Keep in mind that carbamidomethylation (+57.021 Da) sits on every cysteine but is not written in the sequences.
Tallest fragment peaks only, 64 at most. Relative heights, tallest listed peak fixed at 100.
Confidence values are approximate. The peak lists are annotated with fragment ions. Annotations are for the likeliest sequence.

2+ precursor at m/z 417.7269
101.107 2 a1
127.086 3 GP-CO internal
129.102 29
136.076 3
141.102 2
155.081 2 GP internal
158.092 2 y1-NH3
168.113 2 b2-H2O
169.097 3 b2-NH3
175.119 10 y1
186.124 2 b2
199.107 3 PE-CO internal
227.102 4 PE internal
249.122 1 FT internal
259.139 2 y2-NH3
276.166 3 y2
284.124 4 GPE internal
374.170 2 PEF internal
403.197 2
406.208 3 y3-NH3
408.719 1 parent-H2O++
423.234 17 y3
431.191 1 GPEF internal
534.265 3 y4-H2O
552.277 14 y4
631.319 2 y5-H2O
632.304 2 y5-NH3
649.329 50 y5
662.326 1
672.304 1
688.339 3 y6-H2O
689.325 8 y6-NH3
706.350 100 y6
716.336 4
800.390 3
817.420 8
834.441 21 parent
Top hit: KGPEFTR 99%
PTMs: none
Chemical formula: C37H59N11O11
Precursor error: -0.4 ppm
Bonds covered: 6 of 6
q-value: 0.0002
Neutral mass: 833.439 Da

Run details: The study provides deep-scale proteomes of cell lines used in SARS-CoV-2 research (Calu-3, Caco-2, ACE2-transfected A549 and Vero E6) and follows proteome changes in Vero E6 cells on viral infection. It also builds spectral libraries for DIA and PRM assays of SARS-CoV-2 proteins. Protein digestion was performed with trypsin. Acquisition was done on Orbitrap Fusion Lumos.